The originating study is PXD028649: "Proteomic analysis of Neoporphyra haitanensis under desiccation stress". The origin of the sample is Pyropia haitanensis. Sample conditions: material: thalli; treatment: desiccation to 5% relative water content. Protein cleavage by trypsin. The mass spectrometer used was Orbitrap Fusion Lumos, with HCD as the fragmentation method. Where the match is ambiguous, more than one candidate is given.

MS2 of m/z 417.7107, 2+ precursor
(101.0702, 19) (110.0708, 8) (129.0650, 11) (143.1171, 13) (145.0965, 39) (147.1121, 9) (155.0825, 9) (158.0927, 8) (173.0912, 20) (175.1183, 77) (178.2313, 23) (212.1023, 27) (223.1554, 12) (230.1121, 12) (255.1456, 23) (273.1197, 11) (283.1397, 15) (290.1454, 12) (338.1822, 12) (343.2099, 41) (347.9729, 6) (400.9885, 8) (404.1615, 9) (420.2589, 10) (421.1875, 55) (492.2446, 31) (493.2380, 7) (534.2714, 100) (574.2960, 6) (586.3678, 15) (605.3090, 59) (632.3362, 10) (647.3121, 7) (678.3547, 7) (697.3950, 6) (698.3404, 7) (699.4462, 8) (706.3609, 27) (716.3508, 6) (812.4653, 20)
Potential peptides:
* GATALMDR [99%]
Modified residues: none
Elemental formula: C33H59N11O12S
Share of listed intensity explained: 63%
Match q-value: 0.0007
Observed mass: 833.407 Da
Peak assignments:
534.27: y4
175.12: y1
605.31: y5
421.19: y3
145.10: AT-CO internal
212.10: b3-H2O
706.36: y6
173.09: AT internal
101.07: a2
283.14: b4-H2O
230.11: b3
290.15: y2
129.07: b2
273.12: y2-NH3
404.16: y3-NH3
155.08: AT-H2O internal
158.09: y1-NH3